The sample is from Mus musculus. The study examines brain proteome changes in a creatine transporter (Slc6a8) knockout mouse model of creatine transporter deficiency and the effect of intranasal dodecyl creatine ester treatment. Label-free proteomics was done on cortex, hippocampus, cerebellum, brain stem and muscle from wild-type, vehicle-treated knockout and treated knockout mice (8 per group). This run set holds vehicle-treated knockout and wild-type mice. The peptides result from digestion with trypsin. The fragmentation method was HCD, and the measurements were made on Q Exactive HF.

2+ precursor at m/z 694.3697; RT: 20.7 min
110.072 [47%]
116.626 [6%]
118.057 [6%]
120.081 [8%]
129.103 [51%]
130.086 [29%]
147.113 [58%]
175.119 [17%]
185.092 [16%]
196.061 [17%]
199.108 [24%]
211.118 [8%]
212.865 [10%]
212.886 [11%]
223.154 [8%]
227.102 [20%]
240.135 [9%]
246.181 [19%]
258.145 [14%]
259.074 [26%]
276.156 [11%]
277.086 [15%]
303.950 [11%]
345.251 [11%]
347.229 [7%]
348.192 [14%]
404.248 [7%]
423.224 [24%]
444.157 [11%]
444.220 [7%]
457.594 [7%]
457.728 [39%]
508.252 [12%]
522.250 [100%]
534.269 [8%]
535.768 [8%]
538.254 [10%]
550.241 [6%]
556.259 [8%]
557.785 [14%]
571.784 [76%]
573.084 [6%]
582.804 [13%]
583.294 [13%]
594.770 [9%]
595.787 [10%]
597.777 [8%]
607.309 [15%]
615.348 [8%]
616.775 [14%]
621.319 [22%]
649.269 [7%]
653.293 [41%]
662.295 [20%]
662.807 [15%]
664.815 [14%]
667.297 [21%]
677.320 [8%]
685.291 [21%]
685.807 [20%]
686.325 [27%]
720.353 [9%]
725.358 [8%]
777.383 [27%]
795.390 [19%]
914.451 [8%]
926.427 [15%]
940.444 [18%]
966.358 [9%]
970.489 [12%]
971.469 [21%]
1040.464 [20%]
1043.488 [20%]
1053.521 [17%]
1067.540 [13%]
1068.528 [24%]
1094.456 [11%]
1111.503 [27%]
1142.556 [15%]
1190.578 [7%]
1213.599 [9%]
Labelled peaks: 147.113 -> y1 | 246.181 -> y2 | 345.251 -> y3 | 444.220 -> b4 | 777.383 -> b7 | 914.451 -> b8 | 457.728 -> b8++ | 1043.488 -> b9 | 522.250 -> b9++ | 1142.556 -> b10 | 571.784 -> b10++ | 621.319 -> b11++ | 129.103 -> y1-H2O | 130.086 -> y1-NH3 | 211.118 -> b2-NH3 | 110.072 -> imm. H
Proposed peptide: ARSEGLYHEVVK (99%)
Chemical formula: C61H98N18O19; Theoretical neutral mass: 1386.7256 Da; Mass error: -0.5 ppm; Cleavages seen: 6 of 11; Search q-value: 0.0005; Source protein: Histone-lysine N-methyltransferase Smyd1 (Smyd1, P97443); Order taken from the database: A1-E4, G5-Y7